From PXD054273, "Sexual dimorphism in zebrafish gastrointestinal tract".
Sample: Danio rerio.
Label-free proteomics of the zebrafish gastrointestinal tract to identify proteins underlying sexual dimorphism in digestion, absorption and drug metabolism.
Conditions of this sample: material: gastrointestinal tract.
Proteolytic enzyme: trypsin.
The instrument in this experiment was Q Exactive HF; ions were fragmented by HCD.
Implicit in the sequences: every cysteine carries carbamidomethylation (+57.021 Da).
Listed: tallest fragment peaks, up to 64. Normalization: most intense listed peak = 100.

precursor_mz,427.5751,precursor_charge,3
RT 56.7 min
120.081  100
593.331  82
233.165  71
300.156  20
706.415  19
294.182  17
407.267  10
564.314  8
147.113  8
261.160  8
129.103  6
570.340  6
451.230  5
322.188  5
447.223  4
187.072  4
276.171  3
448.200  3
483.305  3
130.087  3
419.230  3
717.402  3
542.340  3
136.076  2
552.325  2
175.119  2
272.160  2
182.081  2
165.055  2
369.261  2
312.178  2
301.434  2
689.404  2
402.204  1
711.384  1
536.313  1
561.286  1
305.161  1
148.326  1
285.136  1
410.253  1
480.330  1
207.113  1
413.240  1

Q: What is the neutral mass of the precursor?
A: 1279.703 Da; that is (m/z − 1.00728) times 3.

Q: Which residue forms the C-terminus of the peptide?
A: R, arginine.

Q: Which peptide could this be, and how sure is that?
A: RVINSFLEFR (99%)

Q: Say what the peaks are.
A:
175.119	y(1)
322.188	y(2)
451.230	y(3)
564.314	y(4)
711.384	y(5)
369.261	b(3)
483.305	b(4)
570.340	b(5)
717.402	b(6)
305.161	y(2)-NH3
552.325	b(5)-H2O
542.340	a(5)
120.081	imm(F)

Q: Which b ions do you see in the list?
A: b3, b4, b5 and b6.